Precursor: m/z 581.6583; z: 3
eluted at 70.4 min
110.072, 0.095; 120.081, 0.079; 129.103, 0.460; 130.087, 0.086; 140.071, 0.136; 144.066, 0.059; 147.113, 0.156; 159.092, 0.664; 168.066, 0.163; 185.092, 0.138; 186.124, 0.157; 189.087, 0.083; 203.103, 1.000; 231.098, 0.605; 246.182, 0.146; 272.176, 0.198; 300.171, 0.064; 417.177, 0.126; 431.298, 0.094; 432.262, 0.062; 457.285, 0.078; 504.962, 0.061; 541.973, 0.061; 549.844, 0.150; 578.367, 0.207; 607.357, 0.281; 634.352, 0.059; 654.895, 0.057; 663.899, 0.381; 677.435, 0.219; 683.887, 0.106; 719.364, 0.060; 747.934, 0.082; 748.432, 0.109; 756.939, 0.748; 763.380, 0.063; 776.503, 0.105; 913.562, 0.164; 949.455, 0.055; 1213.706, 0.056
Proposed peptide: TEWLDGKHVVFGKVK (prob. 0.99)
PTMs: none; Calculated monoisotopic mass: 1741.9515 Da; Precursor error: +0.9 ppm; From protein: Peptidyl-prolyl cis-trans isomerase A (PPIA, P62937); Protein positions: 119-133; Measured neutral mass: 1741.953 Da
Fragment assignments:
| m/z | ion |
|---|---|
| 147.113 | y1 +K |
| 246.182 | y2 +V |
| 431.298 | y4 +GK |
| 578.367 | y5 +F |
| 677.435 | y6 +V |
| 776.503 | y7 +V |
| 913.562 | y8 +H |
| 457.285 | y8^2 |
| 549.844 | y10^2 +GK |
| 1213.706 | y11 +D |
| 607.357 | y11^2 |
| 663.899 | y12^2 +L |
| 756.939 | y13^2 +W |
| 504.962 | y13^3 |
| 231.098 | b2 +TE |
| 417.177 | b3 +W |
| 129.103 | y1-18 |
| 130.087 | y1-17 |
| 654.895 | y12-18^2 |
| 747.934 | y13-18^2 |
| 748.432 | y13-17^2 |
| 949.455 | b8-18 |
| 203.103 | a2 |
| 186.124 | int. GK |
| 272.176 | int. WL-28 |
| 300.171 | int. WL |
| 432.262 | int. VFGK |
| 110.072 | H immonium |
| 120.081 | F immonium |
| 159.092 | W immonium |

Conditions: The sample material stems from Homo sapiens. Conditions of this sample: strain: K562; material: cytoplasmic fraction; extract: total protein; method: nanoLC-MS/MS Q Exactive Plus, data-dependent. Proteolysis was carried out with trypsin. MS/MS fragmentation: HCD.